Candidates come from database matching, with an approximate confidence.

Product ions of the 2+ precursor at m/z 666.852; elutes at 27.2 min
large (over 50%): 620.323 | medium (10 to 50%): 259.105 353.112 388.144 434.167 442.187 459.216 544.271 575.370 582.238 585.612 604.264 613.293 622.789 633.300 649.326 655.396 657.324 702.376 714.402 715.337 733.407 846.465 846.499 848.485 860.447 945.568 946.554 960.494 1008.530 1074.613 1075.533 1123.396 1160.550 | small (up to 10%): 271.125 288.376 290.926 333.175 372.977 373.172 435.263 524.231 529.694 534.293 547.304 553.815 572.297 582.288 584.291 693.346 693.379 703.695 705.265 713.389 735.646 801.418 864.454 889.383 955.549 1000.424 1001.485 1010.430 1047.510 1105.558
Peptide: SGNEVLISLSEGK - 0.99
Formula: C56H97N15O22; Explained intensity: 31%; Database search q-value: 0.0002; Order taken from the database: S1-N3, S8-S10, E11-K13
Fragment ions:
* 259.105 = b3
* 333.175 = y3
* 388.144 = b4
* 582.288 = b6-H2O
* 620.323 = y6
* 713.389 = b7
* 733.407 = y7
* 846.499 = y8
* 945.568 = y9
* 1074.613 = y10

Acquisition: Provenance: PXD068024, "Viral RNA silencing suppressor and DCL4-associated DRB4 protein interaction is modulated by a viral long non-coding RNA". Source organism: Nicotiana benthamiana. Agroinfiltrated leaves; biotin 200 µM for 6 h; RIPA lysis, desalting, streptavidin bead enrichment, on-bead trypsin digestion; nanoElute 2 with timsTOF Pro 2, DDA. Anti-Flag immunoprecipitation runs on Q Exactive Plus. Sample conditions: material: leaf; treatment: TurboID-EYFP-p14 (bait); extract: streptavidin enrichment of biotinylated proteins; dose: 200 µM biotin; time: 40 h post-infiltration plus 6 h biotin; method: timsTOF Pro 2, DDA. The digesting enzyme was trypsin.